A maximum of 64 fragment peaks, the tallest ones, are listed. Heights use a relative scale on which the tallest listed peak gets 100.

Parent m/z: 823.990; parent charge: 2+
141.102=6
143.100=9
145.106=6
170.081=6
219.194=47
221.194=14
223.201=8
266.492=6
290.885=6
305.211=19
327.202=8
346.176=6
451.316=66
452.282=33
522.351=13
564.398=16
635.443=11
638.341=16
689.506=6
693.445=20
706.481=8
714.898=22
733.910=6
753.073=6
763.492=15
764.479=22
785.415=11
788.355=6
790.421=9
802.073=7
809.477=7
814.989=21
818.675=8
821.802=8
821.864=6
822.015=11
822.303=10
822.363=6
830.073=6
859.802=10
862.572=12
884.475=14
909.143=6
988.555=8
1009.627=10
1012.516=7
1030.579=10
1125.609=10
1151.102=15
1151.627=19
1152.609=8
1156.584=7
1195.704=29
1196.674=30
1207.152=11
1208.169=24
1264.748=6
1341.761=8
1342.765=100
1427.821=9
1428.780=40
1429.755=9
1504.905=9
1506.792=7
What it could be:
- [iTRAQ8plex]-FGEFVQLAK[iTRAQ8plex] [confident, 99%]
Modifications: an iTRAQ 8-plex tag on the N-terminus and an iTRAQ 8-plex tag on K9
Elemental formula: C64[13C]14H123N17[15N]2O19
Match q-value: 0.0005
Precursor neutral mass: 1645.965 Da
Order not fixed by the main ion series: G2-E3
Assigned peaks: cleaved tag 305.211, y1 451.316, b1 452.282, y2 522.351, y3 635.443, b3 638.341, y4 763.492, b4 785.415, precursor-H2O++ 814.989, y5 862.572, b5 884.475, y6 1009.627, b7 1125.609, y8 1195.704, b8 1196.674

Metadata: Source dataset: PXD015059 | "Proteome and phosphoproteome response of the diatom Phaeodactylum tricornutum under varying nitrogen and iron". The sample analysed here came from Phaeodactylum tricornutum. Conditions of this sample: material: cells. The proteins had been digested by trypsin. The measurements were made on LTQ Orbitrap Velos.